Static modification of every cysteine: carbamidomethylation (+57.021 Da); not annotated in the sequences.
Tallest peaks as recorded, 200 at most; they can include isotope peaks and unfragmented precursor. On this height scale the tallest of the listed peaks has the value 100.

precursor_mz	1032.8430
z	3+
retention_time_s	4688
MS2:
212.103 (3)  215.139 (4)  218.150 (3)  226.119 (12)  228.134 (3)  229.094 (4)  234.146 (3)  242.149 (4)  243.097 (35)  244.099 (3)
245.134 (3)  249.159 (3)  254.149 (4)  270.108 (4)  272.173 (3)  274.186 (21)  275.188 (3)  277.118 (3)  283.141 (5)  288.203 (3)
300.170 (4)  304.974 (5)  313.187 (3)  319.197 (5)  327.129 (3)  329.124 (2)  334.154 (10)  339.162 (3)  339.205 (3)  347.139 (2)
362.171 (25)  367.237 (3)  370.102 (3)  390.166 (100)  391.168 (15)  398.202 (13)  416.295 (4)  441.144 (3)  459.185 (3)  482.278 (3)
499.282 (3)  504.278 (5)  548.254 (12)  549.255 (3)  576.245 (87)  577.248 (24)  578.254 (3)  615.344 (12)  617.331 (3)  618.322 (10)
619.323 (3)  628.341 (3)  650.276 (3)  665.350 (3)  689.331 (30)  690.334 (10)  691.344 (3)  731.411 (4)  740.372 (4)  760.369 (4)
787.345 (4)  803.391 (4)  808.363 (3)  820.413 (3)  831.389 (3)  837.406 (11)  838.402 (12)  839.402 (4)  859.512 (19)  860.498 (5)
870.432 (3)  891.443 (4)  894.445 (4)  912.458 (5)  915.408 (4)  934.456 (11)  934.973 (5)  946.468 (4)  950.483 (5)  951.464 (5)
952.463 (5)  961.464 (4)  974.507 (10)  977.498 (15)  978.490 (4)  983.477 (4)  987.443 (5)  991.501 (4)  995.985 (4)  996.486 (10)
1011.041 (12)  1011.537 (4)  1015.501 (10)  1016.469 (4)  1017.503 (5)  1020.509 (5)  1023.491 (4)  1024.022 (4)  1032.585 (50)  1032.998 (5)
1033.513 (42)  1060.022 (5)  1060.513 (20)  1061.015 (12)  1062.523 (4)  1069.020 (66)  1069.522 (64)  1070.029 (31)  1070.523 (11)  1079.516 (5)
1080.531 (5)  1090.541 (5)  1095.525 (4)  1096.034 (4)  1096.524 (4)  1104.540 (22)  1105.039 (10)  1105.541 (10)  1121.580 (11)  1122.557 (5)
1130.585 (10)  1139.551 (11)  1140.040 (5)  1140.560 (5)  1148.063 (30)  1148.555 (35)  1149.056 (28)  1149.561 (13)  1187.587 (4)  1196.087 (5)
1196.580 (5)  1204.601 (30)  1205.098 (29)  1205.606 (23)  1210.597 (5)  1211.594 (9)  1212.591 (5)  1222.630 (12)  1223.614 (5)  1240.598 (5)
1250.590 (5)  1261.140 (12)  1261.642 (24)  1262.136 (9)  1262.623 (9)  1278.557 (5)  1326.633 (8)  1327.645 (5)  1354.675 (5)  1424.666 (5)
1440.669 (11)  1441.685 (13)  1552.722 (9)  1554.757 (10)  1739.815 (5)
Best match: [+42.0106]-AEFWLISAPGDKTCQQTFDKLNNATAK, 0.99
Modified residues: acetylation on the N-terminus | Chemical formula: C137H210N36O44S | Theoretical neutral mass: 3095.5022 Da | Bond coverage: 19 of 26 | Measured neutral mass: 3095.507 Da | Residues the ladder does not order: A1-E2, G10-D11, T13-Q16, N23-A24, A26-K27
Fragment ions: 218.150 y2, 319.197 y3, 504.278 y5, 618.322 y6, 731.411 y7, 859.512 y8, 974.507 y9, 1121.580 y10, 1222.630 y11, 1739.815 y15, 870.432 y15++, 934.456 y16++, 1020.509 y18++, 1069.020 y19++, 1104.540 y20++, 1148.063 y21++, 1204.601 y22++, 1261.140 y23++, 243.097 b2, 390.166 b3, 576.245 b4, 689.331 b5, 983.477 y17-NH3++, 1060.022 y19-H2O++, 1060.513 y19-NH3++, 1095.525 y20-H2O++, 1139.551 y21-NH3++, 1196.087 y22-NH3++, 1211.594 b11-H2O, 1441.685 b13-NH3, 362.171 a3, 548.254 a4, 226.119 internal APG, 228.134 internal LN, 229.094 internal NN, 270.108 internal PGD, 272.173 internal WL-CO, 277.118 internal EF, 300.170 internal WL, 334.154 internal FW, 398.202 internal PGDK, 244.099 b2 isotope, 391.168 b3 isotope, 549.255 a4 isotope, 577.248 b4 isotope, 578.254 b4 2nd isotope, 619.323 y6 isotope, 690.334 b5 isotope, 1061.015 y19-NH3++ isotope, 1069.522 y19++ isotope, 1070.029 y19++ 2nd isotope, 1070.523 y19++ 3rd isotope, 1096.034 y20-H2O++ isotope, 1105.039 y20++ isotope, 1105.541 y20++ 2nd isotope, 1148.555 y21++ isotope, 1149.056 y21++ 2nd isotope, 1149.561 y21++ 3rd isotope, 1196.580 y22-NH3++ isotope, 1205.098 y22++ isotope, 1205.606 y22++ 2nd isotope, 1212.591 b11-H2O isotope, 1261.642 y23++ isotope, 1262.136 y23++ 2nd isotope

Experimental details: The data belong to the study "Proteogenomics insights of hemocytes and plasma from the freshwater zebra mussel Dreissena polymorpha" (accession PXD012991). The sample derives from Dreissena polymorpha. The digesting enzyme was trypsin. Instrument used: Q Exactive.